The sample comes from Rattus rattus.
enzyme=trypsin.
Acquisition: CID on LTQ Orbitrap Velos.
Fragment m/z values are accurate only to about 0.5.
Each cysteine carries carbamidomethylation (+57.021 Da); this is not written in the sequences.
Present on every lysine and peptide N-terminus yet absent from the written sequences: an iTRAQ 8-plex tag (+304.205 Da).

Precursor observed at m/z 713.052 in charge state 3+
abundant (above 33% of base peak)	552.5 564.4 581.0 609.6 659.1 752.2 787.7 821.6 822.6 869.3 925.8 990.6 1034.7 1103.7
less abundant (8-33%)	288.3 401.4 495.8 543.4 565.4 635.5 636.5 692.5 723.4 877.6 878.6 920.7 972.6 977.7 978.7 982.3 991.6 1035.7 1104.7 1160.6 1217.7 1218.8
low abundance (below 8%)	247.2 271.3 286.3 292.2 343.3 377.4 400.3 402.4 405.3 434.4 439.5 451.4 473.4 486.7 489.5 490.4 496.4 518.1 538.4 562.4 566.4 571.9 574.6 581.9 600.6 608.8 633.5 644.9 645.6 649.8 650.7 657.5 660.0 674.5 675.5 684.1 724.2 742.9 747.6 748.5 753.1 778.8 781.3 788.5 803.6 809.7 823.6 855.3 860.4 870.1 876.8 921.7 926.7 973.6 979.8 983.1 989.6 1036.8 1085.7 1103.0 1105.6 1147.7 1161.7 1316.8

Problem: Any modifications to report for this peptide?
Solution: No modifications to list.

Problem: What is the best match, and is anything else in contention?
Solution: EQADELLGGVEGAYILR
Probability: 0.99

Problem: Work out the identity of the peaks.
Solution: 271.3 [y2-NH3], 288.3 [y2], 401.4 [y3], 402.4 [y3 iso1], 434.4 [b1], 489.5 [y9 2+], 518.1 [y10 2+], 552.5 [b7 2+], 562.4 [b2], 564.4 [y4], 565.4 [y4 iso1], 574.6 [y11 2+], 581.0 [b8 2+], 609.6 [b9 2+], 633.5 [b3], 635.5 [y5], 636.5 [y5 iso1], 659.1 [b10 2+], 674.5 [y6-H2O], 675.5 [y6-NH3], 692.5 [y6], 723.4 [b11 2+], 748.5 [b4], 752.2 [b12 2+], 787.7 [b13 2+], 803.6 [y7-H2O], 821.6 [y7], 822.6 [y7 iso1], 869.3 [b14 2+], 877.6 [b5], 878.6 [b5 iso1], 920.7 [y8], 921.7 [y8 iso1], 925.8 [b15 2+], 972.6 [b6-H2O], 977.7 [y9], 978.7 [y9 iso1], 982.3 [b16 2+], 990.6 [b6], 991.6 [b6 iso1], 1034.7 [y10], 1035.7 [y10 iso1], 1085.7 [b7-H2O], 1103.7 [b7], 1104.7 [b7 iso1], 1147.7 [y11], 1160.6 [b8], 1161.7 [b8 iso1], 1217.7 [b9], 1218.8 [b9 iso1], 1316.8 [b10]

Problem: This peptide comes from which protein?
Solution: Chimaerin (Chn2, A6K0U4, Rattus norvegicus), residues 67 to 83.

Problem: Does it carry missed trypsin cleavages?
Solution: None present.

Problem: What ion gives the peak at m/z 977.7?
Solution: m/z 977.7, ion y9, the last 9 residues (GVEGAYILR), charge 1+.